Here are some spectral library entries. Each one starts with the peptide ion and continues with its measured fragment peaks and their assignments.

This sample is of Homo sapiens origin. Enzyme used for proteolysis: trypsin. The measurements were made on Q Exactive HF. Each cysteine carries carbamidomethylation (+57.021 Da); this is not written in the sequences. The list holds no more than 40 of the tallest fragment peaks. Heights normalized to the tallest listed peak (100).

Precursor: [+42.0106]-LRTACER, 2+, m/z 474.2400
102.055:5.6 <immonium E>
110.097:4.6
112.087:11.1 <immonium R-17>
115.087:7.3
116.071:6.7
128.107:34.4 <a1>
129.102:44.4
130.086:13.0
133.043:5.8 <immonium C(cam)>
147.113:40.1
158.093:13.9 <y1-17>
175.119:49.2 <y1>
215.103:10.4
221.176:8.7
242.186:9.7
253.166:18.1
260.197:95.7
277.166:7.0
295.177:5.1 <b2-17>
304.161:4.8 <y2>
375.224:14.6
388.179:8.7 <y6-17^2>
396.693:20.0 <y6^2>
423.698:79.7
443.226:5.4
452.227:5.5
456.287:5.6
456.721:8.0
464.194:6.6 <y3>
465.235:100.0 <p-18^2>
484.288:6.8 <b4>
535.228:15.8 <y4>
618.265:7.1 <y5-18>
636.276:65.2 <y5>
644.317:7.5 <b5>
745.362:12.2 <a6>
755.346:5.3 <b6-18>
773.361:13.5 <b6>
775.354:13.3 <y6-17>
791.371:9.4
Conf.: probable, 85%